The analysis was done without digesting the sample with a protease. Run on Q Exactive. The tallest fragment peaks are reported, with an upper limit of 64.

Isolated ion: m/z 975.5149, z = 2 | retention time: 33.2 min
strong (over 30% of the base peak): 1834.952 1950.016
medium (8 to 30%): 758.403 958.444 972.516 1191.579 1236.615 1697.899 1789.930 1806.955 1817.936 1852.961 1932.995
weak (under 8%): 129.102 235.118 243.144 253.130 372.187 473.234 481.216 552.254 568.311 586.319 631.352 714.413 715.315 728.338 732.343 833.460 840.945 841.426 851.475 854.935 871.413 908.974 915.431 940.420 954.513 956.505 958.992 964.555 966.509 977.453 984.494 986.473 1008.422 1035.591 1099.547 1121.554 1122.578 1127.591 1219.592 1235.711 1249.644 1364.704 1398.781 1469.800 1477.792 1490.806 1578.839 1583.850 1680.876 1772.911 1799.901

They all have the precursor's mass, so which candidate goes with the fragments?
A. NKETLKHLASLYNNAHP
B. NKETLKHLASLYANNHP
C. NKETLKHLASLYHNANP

Answer: B

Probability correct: 0.99
Assigned peaks: 1950.016 is precursor, 1834.952 is b16, 1806.955 is a16, 1817.936 is b16-NH3, 1697.899 is b15, 1236.615 is y11, 1099.547 is y10, 964.555 is b8, 1364.704 is y12, 714.413 is b6, 833.460 is b7-H2O, 586.319 is b5, 986.473 is y9, 1398.781 is b12, 1035.591 is b9, 1583.850 is b14, 915.431 is y8, 1469.800 is b13, 715.315 is y6, 1578.839 is y14, 966.509 is precursor-H2O^2+, 1235.711 is b11, 568.311 is b5-H2O, 1219.592 is y11-NH3, 1477.792 is y13, 908.974 is b16-H2O^2+, 552.254 is y5, 235.118 is y2-H2O, 253.130 is y2, 473.234 is b4, 1680.876 is b15-NH3, 372.187 is b3, 851.475 is b7, 243.144 is b2, 481.216 is y4, 840.945 is b15-NH3^2+